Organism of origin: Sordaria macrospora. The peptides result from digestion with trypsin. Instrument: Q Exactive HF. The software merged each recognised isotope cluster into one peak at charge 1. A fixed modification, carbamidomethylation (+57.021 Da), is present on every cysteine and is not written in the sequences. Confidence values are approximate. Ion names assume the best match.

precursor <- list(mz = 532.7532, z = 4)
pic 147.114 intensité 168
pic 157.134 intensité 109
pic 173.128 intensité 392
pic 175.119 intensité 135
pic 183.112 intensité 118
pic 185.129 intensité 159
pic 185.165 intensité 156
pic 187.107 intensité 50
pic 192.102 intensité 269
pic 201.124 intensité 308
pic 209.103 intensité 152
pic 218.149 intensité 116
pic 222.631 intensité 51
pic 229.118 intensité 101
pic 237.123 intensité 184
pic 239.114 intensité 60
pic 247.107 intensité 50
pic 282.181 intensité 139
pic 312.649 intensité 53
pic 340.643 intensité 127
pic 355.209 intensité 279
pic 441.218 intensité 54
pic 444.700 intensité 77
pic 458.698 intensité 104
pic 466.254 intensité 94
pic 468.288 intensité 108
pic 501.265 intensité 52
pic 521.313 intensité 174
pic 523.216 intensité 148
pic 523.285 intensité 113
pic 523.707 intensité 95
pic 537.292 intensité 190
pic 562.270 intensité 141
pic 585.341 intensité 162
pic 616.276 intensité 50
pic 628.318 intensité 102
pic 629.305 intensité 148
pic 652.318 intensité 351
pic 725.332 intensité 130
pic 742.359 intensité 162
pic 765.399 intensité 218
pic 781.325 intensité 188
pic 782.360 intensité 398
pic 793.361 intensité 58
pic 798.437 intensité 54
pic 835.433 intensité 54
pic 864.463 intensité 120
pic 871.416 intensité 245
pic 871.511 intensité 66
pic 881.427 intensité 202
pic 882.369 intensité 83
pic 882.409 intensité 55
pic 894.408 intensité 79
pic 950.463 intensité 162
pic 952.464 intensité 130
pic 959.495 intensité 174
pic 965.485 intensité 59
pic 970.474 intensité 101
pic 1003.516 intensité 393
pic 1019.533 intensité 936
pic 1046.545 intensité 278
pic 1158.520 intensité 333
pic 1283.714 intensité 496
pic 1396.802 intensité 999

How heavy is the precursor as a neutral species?
It is 2126.984 Da, since (m/z − 1.00728) × 4 gives that value.

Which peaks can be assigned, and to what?
147.114 = y1, 201.124 = y2-NH3, 218.149 = y2, 237.123 = a2, 247.107 = b2-H2O, 355.209 = y3, 458.698 = b7^2, 468.288 = y4, 523.216 = b8^2, 628.318 = y5, 629.305 = b10^2, 725.332 = y6-NH3, 742.359 = y6, 871.416 = y7, 952.464 = y8-H2O, 970.474 = y8, 1158.520 = b9

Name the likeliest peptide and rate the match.
YTTHEFHELVENCIHAK
Est. probability: 99%

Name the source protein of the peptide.
Cytochrome b-c1 complex subunit 2, mitochondrial (SMACR_07797, A0A8S8ZML6), residues 134 to 150.